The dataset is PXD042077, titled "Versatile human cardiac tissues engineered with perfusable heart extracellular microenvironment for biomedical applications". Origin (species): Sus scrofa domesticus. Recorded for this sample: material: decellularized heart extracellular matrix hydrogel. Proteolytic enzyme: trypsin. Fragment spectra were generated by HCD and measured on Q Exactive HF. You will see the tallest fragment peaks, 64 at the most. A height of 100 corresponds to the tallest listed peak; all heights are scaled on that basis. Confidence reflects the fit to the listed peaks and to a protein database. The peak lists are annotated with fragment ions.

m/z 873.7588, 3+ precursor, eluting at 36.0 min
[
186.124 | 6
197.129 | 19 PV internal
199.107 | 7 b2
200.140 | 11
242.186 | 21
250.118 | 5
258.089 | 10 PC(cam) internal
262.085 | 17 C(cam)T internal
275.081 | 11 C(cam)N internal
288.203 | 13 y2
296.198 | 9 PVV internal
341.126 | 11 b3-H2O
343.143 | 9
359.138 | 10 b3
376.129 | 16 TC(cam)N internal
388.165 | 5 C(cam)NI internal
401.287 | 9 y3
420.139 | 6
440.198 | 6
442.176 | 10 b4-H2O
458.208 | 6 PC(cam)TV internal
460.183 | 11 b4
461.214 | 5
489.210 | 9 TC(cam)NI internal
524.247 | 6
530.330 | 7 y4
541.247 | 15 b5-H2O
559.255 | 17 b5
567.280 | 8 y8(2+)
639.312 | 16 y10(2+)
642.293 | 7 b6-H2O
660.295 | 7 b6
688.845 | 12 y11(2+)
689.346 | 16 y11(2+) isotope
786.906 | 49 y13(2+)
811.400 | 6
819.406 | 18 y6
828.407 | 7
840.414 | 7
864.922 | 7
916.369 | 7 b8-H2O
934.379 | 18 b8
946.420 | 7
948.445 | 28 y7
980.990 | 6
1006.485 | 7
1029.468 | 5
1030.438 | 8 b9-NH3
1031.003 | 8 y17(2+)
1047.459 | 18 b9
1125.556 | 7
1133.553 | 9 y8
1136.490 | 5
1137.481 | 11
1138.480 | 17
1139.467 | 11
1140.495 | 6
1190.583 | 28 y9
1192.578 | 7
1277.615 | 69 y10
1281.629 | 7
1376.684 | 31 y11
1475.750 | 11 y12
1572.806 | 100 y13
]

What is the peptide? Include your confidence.
TPC(cam)TVTC(cam)NIPVVSGK(cam)EC(cam)EEIIR
How sure: 90%

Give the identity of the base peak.
For m/z 1572.806, the assignment is y13: the last 13 residues (PVVSGKECEEIIR), charge 1+.